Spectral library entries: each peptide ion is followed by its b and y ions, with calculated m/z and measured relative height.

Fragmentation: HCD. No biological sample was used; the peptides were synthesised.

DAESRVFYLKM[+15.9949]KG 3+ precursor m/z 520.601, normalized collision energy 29
187.071(45.8) "b2";204.134(6.9) "y2";240.136(2.8) "y4(2+)";280.127(5.6) "b5(2+)";296.678(8.3) "y5(2+)"
316.114(5.6) "b3";329.661(4.2) "b6(2+)";351.170(13.9) "y3";378.210(8.3) "y6(2+)";403.196(4.2) "b7(2+)"
451.744(4.2) "y7(2+)";479.265(27.8) "y4";484.727(4.2) "b8(2+)";501.278(1.4) "y8(2+)";559.247(9.7) "b5"
579.329(4.2) "y9(2+)";592.349(22.2) "y5";622.845(50.0) "y10(2+)";658.315(20.8) "b6";687.366(100.0) "y11(2+)"
722.884(9.7) "y12(2+)";755.412(13.9) "y6";805.384(18.1) "b7";902.480(2.8) "y7";968.447(8.3) "b8"
1081.531(2.8) "b9"

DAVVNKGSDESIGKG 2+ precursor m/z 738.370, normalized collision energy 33
187.071(51.0) "b2";204.134(29.0) "y2";261.156(65.0) "y3";286.140(100.0) "b3";374.240(10.0) "y4"
385.208(18.0) "b4";461.272(12.0) "y5";489.249(6.0) "y10(2+)";499.251(3.0) "b5";546.270(13.0) "y11(2+)"
551.754(4.0) "b11(2+)";590.314(15.0) "y6";595.804(25.0) "y12(2+)";627.346(2.0) "b6";645.338(19.0) "y13(2+)"
680.857(9.0) "y14(2+)";684.367(5.0) "b7";705.341(4.0) "y7";771.400(3.0) "b8";792.373(8.0) "y8"
849.395(50.0) "y9";886.427(11.0) "b9";977.490(19.0) "y10";1015.469(4.0) "b10";1091.533(39.0) "y11"
1102.501(8.0) "b11";1190.601(22.0) "y12";1215.585(3.0) "b12";1272.607(3.0) "b13";1289.670(2.0) "y13"

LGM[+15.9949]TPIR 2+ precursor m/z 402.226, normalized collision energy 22
171.113(20.0) "b2";175.119(7.0) "y1";288.203(1.0) "y2";317.173(26.0) "y5(2+)";318.148(12.0) "b3"
345.684(5.0) "y6(2+)";385.256(46.0) "y3";419.196(8.0) "b4";486.303(49.0) "y4";629.333(1.0) "b6"
633.339(36.0) "y5";690.360(100.0) "y6"

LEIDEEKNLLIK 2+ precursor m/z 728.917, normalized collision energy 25
147.113(26.0) "y1";243.134(47.0) "b2";260.197(23.0) "y2";356.218(6.0) "b3";373.281(5.0) "y3"
471.245(8.0) "b4";542.780(7.0) "b9(2+)";551.311(11.0) "y9(2+)";599.322(3.0) "b10(2+)";600.288(3.0) "b5"
600.408(8.0) "y5";607.853(100.0) "y10(2+)";672.374(22.0) "y11(2+)";857.545(11.0) "y7";971.468(3.0) "b8"
986.588(13.0) "y8";1084.552(17.0) "b9";1101.615(34.0) "y9";1197.636(25.0) "b10";1214.699(21.0) "y10"
1310.720(14.0) "b11"

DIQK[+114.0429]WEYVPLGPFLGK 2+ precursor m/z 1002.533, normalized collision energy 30
147.113(2.0) "y1";204.134(10.0) "y2";229.118(5.0) "b2";317.218(6.0) "y3";357.177(10.0) "b3"
464.287(1.0) "y4";561.340(13.0) "y5";599.315(12.0) "b4";618.361(20.0) "y6";731.445(3.0) "y7"
785.394(7.0) "b5";824.448(4.0) "y13(2+)";828.498(100.0) "y8";888.478(3.0) "y14(2+)";914.437(4.0) "b6"
927.566(14.0) "y9";1077.500(4.0) "b7";1090.630(17.0) "y10";1176.568(11.0) "b8";1219.672(18.0) "y11"
1405.751(19.0) "y12";1647.889(2.0) "y13"

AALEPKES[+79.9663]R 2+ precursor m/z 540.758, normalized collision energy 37
143.081(54.0) "b2";175.119(21.0) "y1";256.166(100.0) "b3";348.657(8.0) "y5(2+)";385.208(18.0) "b4"
696.308(35.0) "y5";825.350(4.0) "y6"